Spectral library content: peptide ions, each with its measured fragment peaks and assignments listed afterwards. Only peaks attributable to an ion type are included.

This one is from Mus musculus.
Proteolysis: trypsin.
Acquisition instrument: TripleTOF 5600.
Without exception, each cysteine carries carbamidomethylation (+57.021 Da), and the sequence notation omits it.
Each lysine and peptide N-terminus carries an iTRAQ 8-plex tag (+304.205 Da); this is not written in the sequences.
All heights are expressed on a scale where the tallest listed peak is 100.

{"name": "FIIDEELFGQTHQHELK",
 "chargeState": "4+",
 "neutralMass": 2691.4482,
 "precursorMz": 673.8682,
 "mz_array": [102.053,110.070,305.208,367.172,374.117,424.278,451.315,452.276,537.365,564.398,565.360,678.440,693.434,764.906,793.475,830.498,922.511],
 "intensity_array": [6.6,33.6,17.5,6.4,8.8,12.1,30.6,100.0,11.5,23.0,51.9,15.1,8.4,7.0,39.2,15.6,17.5],
 "ion": ["immonium E","immonium H","intact tag","internal QTH","internal DEE","a1","y1","b1","a2","y2","b2","b3","y3","y10^2+","b4","y4","b5"]}
Probability: 0.99

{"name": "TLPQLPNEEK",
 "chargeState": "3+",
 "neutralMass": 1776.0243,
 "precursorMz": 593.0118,
 "mz_array": [305.211,406.258,451.315,491.346,501.325,519.341,562.345,580.352,709.401,716.461,744.458,823.438,829.544,857.544,920.494],
 "intensity_array": [25.3,48.5,96.3,20.6,16.5,100.0,16.6,18.4,11.1,15.7,42.5,10.5,17.2,10.5,43.2],
 "ion": ["intact tag","b1","y1","a2","b2-H2O","b2","y2-H2O","y2","y3","a4","b4","y4","a5","b5","y5"]}
Probability: 0.99

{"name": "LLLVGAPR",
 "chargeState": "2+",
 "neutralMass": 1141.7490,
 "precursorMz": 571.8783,
 "mz_array": [158.090,175.117,255.145,272.171,305.210,383.200,390.297,400.233,418.292,499.296,531.380,612.389,616.474,644.465,725.466,743.519,800.542,871.581,1142.751],
 "intensity_array": [2.2,4.8,20.9,7.0,9.2,2.1,5.0,6.7,29.2,6.6,16.8,11.8,2.0,8.1,38.2,2.9,3.7,2.9,100.0],
 "ion": ["y1-NH3","y1","y2-NH3","y2","intact tag","y4-NH3","a1","y4","b1","y5","b2","y6","a3","b3","y7","b4","b5","b6","prec"]}
Probability: 0.99

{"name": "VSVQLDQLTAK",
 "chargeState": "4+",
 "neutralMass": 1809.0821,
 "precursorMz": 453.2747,
 "mz_array": [101.072,305.209,315.168,376.282,404.278,451.315,463.314,473.301,491.310,522.353,562.386,572.370,590.377,623.400,651.386,718.445,946.552],
 "intensity_array": [15.2,38.0,12.8,15.0,84.7,87.0,9.3,98.0,100.0,48.5,8.8,21.1,21.6,32.3,99.6,31.8,13.3],
 "ion": ["immonium Q","intact tag","internal SVQ","a1","b1","y1","a2","b2-H2O","b2","y2","a3","b3-H2O","b3","y3","y9-H2O^2+","b4","b6"]}
Probability: 0.99

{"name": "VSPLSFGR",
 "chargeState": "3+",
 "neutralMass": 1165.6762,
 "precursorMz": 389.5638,
 "mz_array": [158.093,175.117,185.092,207.112,215.115,232.139,235.107,338.691,362.180,376.289,379.212,404.277,449.219,463.319,466.246,473.295,491.310,561.320,579.326,676.380,763.423],
 "intensity_array": [21.5,40.7,9.7,49.0,24.4,15.4,13.5,5.7,7.2,8.6,16.7,58.9,9.7,9.3,100.0,38.6,36.5,6.5,51.5,24.3,8.4],
 "ion": ["y1-NH3","y1","internal SP","internal SF-CO","y2-NH3","y2","internal SF","y6^2+","y3-NH3","a1","y3","b1","y4-NH3","a2","y4","b2-H2O","b2","y5-H2O","y5","y6","y7"]}
Probability: 0.99